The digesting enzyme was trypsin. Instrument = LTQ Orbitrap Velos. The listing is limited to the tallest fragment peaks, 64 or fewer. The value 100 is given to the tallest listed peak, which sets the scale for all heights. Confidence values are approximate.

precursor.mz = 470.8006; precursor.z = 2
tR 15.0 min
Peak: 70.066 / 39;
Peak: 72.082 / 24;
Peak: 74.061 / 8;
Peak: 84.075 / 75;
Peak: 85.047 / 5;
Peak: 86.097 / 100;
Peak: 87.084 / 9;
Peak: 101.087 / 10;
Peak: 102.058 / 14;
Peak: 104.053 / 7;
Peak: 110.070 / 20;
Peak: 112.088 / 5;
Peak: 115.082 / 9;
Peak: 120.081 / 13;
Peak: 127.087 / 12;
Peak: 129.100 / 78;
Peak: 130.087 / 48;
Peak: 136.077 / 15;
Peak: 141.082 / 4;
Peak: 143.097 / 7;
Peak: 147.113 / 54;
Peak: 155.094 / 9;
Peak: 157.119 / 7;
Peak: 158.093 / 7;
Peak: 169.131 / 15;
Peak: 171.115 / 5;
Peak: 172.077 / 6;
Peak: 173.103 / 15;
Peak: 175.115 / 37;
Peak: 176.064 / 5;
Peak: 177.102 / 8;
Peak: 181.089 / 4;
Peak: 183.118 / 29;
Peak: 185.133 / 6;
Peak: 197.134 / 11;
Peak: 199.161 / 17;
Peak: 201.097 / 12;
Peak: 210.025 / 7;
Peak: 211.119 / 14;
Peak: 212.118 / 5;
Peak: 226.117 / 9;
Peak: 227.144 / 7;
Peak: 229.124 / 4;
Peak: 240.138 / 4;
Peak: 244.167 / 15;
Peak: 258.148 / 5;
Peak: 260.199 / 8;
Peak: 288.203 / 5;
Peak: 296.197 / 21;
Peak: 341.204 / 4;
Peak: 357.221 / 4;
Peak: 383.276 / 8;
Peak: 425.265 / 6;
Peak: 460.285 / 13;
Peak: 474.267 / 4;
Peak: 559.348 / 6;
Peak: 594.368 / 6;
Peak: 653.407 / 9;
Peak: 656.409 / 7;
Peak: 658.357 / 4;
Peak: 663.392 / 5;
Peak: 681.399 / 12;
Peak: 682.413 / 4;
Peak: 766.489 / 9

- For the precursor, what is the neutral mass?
  939.587 Da, from (m/z − 1.00728) × 2.

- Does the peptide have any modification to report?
  None.

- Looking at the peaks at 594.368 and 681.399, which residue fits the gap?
  The two peaks differ by 87.031; this matches serine (S), residue mass 87.032.

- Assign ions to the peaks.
  70.066 P immonium; 86.097 L/I immonium; 112.088 R-NH3 immonium; 129.100 y1-H2O; 130.087 y1-NH3; 147.113 y1; 260.199 y2; 341.204 b6²⁺; 383.276 b3; 594.368 b5; 653.407 a6; 663.392 b6-H2O; 681.399 b6

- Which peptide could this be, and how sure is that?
  LLRPNSLK
Confidence in the match: fairly high

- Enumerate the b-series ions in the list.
  b3, b5 and b6.

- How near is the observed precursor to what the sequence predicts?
  The calculated m/z equals 470.8006; accordingly, the error equals +0.1 ppm.

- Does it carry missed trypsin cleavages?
  Zero missed sites.

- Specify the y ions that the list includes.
  y1 and y2.